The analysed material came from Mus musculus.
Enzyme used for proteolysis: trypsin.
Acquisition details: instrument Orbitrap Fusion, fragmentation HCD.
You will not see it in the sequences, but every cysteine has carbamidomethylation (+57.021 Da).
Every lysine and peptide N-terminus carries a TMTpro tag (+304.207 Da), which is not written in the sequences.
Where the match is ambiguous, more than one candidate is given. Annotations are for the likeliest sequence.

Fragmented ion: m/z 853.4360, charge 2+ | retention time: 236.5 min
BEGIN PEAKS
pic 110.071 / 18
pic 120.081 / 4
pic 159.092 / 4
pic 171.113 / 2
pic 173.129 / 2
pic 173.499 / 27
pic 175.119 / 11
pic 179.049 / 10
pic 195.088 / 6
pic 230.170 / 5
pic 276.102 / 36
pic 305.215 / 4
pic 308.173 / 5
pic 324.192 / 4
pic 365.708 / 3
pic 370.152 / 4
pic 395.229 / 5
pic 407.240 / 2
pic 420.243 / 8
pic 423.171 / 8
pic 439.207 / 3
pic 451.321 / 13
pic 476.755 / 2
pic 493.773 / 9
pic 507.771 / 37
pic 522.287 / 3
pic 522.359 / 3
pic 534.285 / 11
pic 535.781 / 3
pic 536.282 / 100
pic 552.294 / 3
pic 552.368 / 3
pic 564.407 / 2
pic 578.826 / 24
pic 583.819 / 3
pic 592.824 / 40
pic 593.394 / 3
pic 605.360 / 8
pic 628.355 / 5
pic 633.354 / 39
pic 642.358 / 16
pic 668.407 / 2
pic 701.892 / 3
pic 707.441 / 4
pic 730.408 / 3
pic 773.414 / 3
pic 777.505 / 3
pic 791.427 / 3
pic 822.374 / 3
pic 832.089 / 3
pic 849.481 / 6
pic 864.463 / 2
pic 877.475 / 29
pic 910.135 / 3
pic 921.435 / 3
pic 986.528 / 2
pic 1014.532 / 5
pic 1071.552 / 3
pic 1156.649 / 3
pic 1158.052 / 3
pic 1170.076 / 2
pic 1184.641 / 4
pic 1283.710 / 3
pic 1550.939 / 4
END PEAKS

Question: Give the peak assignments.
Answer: 179.049: y1 +C, 276.102: y2 +P, 423.171: y3 +F, 420.243: b1 +D, 534.285: b2 +N, 633.354: b3 +V, 730.408: b4 +P, 877.475: b5 +F, 1014.532: b6 +H, 507.771: b6^2, 1071.552: b7 +G, 536.282: b7^2, 1184.641: b8 +L, 592.824: b8^2, 1283.710: b9 +V, 642.358: b9^2, 583.819: b8-18^2, 605.360: a3, 849.481: a5, 1156.649: a8, 171.113: internal GL, 195.088: internal HG, 308.173: internal HGL, 407.240: internal HGLV, 439.207: internal PFHG, 552.294: internal PFHGL, 110.071: imm H, 120.081: imm F, 305.215: tag ion

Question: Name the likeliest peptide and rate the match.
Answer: DNVPFHGLVFPC
Confidence in the match: 0.99

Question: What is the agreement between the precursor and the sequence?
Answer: Referenced to the computed m/z of 853.4382, the error is -2.6 ppm.